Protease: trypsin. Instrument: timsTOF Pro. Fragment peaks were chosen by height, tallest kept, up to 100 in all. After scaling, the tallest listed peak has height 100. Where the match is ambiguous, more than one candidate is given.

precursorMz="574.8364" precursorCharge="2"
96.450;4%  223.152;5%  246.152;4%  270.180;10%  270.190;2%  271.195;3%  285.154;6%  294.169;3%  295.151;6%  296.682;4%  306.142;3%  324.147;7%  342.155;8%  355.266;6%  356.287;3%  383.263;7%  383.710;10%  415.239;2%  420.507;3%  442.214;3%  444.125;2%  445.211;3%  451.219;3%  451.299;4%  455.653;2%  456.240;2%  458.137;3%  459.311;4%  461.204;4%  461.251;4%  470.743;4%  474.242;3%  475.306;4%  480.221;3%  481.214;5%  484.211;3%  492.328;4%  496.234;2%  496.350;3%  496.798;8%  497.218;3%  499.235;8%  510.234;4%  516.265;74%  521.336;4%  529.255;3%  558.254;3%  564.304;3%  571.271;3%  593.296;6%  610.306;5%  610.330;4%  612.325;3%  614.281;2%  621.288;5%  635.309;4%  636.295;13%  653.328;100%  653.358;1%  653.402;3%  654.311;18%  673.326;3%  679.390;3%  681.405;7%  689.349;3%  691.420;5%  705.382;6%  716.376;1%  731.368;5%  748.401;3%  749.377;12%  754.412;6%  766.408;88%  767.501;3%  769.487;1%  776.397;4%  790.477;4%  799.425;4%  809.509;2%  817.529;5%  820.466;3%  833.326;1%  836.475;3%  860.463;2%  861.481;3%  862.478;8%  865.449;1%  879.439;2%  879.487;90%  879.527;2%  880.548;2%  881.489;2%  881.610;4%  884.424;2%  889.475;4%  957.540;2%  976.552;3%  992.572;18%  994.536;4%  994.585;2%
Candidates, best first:
* GVILLHGFHR - confident
PTMs: none
Molecular formula: C54H85N17O11
Monoisotopic mass: 1147.6614 Da
Precursor mass error: -2.8 ppm
Explained intensity: 62%
Cleavages seen: 5 of 9
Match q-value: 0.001
Residues the ladder does not order: G1-V2, G7-R10
Peak assignments: 270.180: b_3 | 294.169: y_2-H2O | 295.151: y_2-NH3 | 342.155: HGF internal | 355.266: a_4 | 383.263: b_4 | 383.710: y_6++ | 442.214: y_3-NH3 | 496.350: b_5 | 496.798: y_8++ | 499.235: y_4-NH3 | 516.265: y_4 | 636.295: y_5-NH3 | 653.328: y_5 | 749.377: y_6-NH3 | 766.408: y_6 | 862.478: y_7-NH3 | 879.487: y_7 | 992.572: y_8